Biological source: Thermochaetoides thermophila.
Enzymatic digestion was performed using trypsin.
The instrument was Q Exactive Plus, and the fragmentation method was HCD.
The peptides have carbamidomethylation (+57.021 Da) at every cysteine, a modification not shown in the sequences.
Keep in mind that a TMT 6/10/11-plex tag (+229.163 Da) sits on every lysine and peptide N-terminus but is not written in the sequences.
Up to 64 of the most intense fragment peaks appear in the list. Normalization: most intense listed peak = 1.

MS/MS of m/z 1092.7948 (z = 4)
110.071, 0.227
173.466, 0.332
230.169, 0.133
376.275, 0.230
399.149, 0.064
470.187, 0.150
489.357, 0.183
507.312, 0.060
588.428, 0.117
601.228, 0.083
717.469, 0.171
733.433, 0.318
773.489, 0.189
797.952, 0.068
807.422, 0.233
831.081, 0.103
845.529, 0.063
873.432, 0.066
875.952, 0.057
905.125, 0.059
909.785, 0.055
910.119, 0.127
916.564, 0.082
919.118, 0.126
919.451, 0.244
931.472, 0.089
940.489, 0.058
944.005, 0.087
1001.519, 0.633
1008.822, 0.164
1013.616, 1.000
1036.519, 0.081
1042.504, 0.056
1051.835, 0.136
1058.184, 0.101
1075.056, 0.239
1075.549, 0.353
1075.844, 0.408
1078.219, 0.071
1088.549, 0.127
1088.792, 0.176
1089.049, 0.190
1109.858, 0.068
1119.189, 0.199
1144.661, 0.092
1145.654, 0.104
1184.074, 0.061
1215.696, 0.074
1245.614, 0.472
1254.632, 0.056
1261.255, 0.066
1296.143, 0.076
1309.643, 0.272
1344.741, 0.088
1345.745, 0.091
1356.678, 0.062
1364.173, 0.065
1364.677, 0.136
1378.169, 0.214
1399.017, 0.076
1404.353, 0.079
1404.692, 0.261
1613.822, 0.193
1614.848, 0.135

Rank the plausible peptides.
KADKYGDEYEDFPEDQHPGDEAMPAQEVLK
Est. probability: 0.99
Runners-up: nothing close

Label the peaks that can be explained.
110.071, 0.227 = imm H
173.466, 0.332 = unassigned
230.169, 0.133 = intact tag
376.275, 0.230 = y1+
399.149, 0.064 = internal PGDE
470.187, 0.150 = internal PEDQ
489.357, 0.183 = y2+
507.312, 0.060 = y7++
588.428, 0.117 = y3+
601.228, 0.083 = internal PGDEAM
717.469, 0.171 = y4+
733.433, 0.318 = b7++
773.489, 0.189 = b3+
797.952, 0.068 = b8++
807.422, 0.233 = y13++
831.081, 0.103 = unassigned
845.529, 0.063 = y5+
873.432, 0.066 = b16+++
875.952, 0.057 = y14++
905.125, 0.059 = unassigned
909.785, 0.055 = unassigned
910.119, 0.127 = unassigned
916.564, 0.082 = y6+
919.118, 0.126 = b17+++
919.451, 0.244 = b17+++ 13C
931.472, 0.089 = y15-NH3++
940.489, 0.058 = unassigned
944.005, 0.087 = b10++
1001.519, 0.633 = b11++
1008.822, 0.164 = b20+++
1013.616, 1.000 = y7+
1036.519, 0.081 = unassigned
1042.504, 0.056 = unassigned
1051.835, 0.136 = b21+++
1058.184, 0.101 = unassigned
1075.056, 0.239 = b12++
1075.549, 0.353 = b12++ 13C
1075.844, 0.408 = unassigned
1078.219, 0.071 = unassigned
1088.549, 0.127 = parent-NH3++++
1088.792, 0.176 = parent-NH3++++ 13C
1089.049, 0.190 = parent-NH3++++ 13C2
1109.858, 0.068 = unassigned
1119.189, 0.199 = b23+++
1144.661, 0.092 = y8+
1145.654, 0.104 = unassigned
1184.074, 0.061 = y19++
1215.696, 0.074 = y9+
1245.614, 0.472 = b15++
1254.632, 0.056 = unassigned
1261.255, 0.066 = y29+++
1296.143, 0.076 = unassigned
1309.643, 0.272 = b16++
1344.741, 0.088 = y10+
1345.745, 0.091 = y10+ 13C
1356.678, 0.062 = unassigned
1364.173, 0.065 = unassigned
1364.677, 0.136 = unassigned
1378.169, 0.214 = b17++
1399.017, 0.076 = unassigned
1404.353, 0.079 = unassigned
1404.692, 0.261 = unassigned
1613.822, 0.193 = unassigned
1614.848, 0.135 = unassigned